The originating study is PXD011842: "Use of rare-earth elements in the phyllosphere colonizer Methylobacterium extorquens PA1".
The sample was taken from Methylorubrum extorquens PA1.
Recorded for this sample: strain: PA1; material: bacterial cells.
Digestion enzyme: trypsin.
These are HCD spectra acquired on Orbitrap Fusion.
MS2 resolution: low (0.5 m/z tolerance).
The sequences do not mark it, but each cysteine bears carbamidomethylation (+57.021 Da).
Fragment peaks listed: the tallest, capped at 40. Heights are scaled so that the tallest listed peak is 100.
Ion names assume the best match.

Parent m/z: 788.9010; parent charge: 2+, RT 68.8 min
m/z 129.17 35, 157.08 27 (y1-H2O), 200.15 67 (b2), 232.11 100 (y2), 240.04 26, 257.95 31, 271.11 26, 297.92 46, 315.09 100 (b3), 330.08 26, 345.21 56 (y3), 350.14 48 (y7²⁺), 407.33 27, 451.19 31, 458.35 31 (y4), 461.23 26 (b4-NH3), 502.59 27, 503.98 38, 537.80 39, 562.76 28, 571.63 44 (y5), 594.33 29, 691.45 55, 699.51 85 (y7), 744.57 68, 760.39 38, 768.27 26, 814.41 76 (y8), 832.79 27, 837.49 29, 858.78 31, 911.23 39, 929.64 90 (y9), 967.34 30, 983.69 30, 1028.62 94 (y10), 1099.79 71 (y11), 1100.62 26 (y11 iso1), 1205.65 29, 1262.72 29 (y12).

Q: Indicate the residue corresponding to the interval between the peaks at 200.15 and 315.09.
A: The two peaks differ by 114.94; this matches aspartate (D), residue mass 115.03.

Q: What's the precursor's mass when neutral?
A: Neutral mass: 1575.787 Da; formula: (m/z − 1.00728) × 2.

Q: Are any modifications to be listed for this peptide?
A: None to report.

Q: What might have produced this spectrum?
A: {"AQDYAVDDGALLIGR": "firm, 99%"}

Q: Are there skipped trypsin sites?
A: None present.

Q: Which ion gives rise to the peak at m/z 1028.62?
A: Ion y10 is the peak at m/z 1028.62: the last 10 residues (VDDGALLIGR), charge 1+.